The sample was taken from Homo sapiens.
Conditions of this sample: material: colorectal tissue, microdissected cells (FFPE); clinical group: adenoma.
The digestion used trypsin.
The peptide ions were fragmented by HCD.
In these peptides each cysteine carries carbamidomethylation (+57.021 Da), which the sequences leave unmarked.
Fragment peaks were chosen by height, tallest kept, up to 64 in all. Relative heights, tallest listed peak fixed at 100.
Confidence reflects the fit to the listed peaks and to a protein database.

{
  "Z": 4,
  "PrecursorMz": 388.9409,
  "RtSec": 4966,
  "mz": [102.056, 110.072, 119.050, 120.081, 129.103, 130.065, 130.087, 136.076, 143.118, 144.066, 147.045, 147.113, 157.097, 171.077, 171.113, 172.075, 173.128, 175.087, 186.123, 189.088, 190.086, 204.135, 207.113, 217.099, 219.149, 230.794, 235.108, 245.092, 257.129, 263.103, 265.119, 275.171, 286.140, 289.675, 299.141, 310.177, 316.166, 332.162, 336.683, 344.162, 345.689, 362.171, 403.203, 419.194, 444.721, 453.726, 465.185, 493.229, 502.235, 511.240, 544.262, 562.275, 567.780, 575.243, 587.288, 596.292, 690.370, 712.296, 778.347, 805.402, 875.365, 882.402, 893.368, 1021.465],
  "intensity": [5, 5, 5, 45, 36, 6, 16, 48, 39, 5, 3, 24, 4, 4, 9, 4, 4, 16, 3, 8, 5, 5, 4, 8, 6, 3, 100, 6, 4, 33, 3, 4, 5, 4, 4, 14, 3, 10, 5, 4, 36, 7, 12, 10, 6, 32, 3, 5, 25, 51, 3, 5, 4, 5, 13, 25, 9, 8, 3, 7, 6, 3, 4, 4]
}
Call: DFVGLDTDSRHYK
Conf.: 0.99
Competing matches: none found
Modifications: none
Calculated mass: 1551.7318 Da
Matched intensity: 79%
Bonds covered: 9 of 12
Source protein: Trafficking protein particle complex subunit 9 (TRAPPC9, Q96Q05)
Precursor neutral mass: 1551.734 Da
Matched peaks: 235.108 a2, 511.240 y8 2+, 136.076 imm(Y), 120.081 imm(F), 143.118 internal GL-CO, 129.103 y1-H2O, 345.689 y5 2+, 263.103 b2, 453.726 y7 2+, 502.235 y8-H2O 2+, 596.292 y10 2+, 147.113 y1, 130.087 y1-NH3, 310.177 y2, 587.288 y10-H2O 2+, 403.203 y6 2+, 419.194 b4, 690.370 y5, 171.113 internal GL, 362.171 b3, 805.402 y6, 444.721 y7-H2O 2+, 245.092 b2-H2O, 110.072 imm(H), 286.140 internal GLD, 336.683 y5-H2O 2+, 157.097 internal VG, 1021.465 y8, 567.780 y9 2+, 344.162 b3-H2O, 230.794 y5 3+, 544.262 internal SRHY